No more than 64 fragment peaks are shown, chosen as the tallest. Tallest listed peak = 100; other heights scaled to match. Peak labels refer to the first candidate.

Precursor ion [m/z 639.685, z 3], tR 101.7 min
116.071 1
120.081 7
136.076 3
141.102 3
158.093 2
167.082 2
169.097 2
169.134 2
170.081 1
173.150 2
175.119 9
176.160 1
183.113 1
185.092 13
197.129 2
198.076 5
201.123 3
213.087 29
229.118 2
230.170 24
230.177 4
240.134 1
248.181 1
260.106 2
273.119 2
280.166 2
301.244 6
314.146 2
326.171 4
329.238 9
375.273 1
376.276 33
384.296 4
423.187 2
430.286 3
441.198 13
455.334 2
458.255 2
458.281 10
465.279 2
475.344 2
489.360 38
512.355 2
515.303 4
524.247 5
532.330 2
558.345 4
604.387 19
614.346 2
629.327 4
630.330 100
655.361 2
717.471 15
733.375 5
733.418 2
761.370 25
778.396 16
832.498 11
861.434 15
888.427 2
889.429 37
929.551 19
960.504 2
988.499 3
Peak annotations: {"int(VP-28)": 169.134, "int(PD-28)": 185.092, "int(VP)": 197.129, "int(DL-28)": 201.123, "int(PD)": 213.087, "int(DL)": 229.118, "cleaved tag": 230.170, "int(MQ)": 260.106, "a1": 301.244, "int(PDL)": 326.171, "b1": 329.238, "y1": 376.276, "a2": 430.286, "int(PDLD)": 441.198, "b2": 458.281, "y6^2": 465.279, "y2": 489.360, "b3": 515.303, "y3": 604.387, "b4": 630.330, "y4": 717.471, "a5": 733.375, "b5": 761.370, "y5": 832.498, "a6": 861.434, "b6": 889.429, "y6": 929.551, "a7": 960.504, "b7": 988.499}
Ranked matches:
#1 (tmt)-VEGDMQVPDLDIK(tmt): 0.99
PTMs: a TMT 6/10/11-plex tag on the N-terminus and a TMT 6/10/11-plex tag on K13 | Molecular formula: C78[13C]8H143N17[15N]2O27S | Monoisotopic mass: 1916.0331 Da | Intensity explained: 81% | Backbone bonds with an ion: 12 of 12 | Organism: Homo sapiens | Observed mass: 1916.033 Da | Stretches of unproven order: none

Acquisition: Derived from Homo sapiens. Sample details: run type: fraction series; material: cells; fraction: 3. The digest was prepared with trypsin. Peptides were fragmented with HCD and the spectra were recorded on Q Exactive HF.